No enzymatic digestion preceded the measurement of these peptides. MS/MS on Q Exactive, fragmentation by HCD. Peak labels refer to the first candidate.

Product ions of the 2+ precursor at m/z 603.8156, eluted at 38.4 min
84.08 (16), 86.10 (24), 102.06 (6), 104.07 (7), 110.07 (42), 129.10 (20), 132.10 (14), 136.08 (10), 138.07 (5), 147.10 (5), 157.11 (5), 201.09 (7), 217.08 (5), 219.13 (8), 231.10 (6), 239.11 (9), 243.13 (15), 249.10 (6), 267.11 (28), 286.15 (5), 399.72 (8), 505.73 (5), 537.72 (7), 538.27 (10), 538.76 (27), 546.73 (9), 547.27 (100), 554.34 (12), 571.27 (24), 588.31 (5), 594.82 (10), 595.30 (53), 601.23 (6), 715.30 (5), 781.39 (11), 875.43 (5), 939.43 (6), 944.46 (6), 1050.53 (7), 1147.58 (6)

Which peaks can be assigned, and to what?
86.10 immonium L/I; 102.06 immonium E; 132.10 y1; 136.08 immonium Y; 286.15 b2; 399.72 b6²⁺; 538.27 b8²⁺; 594.82 precursor-H2O²⁺; 595.30 precursor-NH3²⁺; 781.39 b6-NH3; 944.46 b7-NH3; 1050.53 y8

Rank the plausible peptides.
REVQREYNL (confidence 0.98)

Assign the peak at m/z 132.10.
At m/z 132.10: y1, corresponding to the last residue (L), charge 1+.

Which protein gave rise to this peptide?
FAS-associated factor 1 (FAF1, Q9UNN5), residues 201 to 209.

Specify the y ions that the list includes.
y1 and y8.

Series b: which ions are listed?
b2, b6 and b8.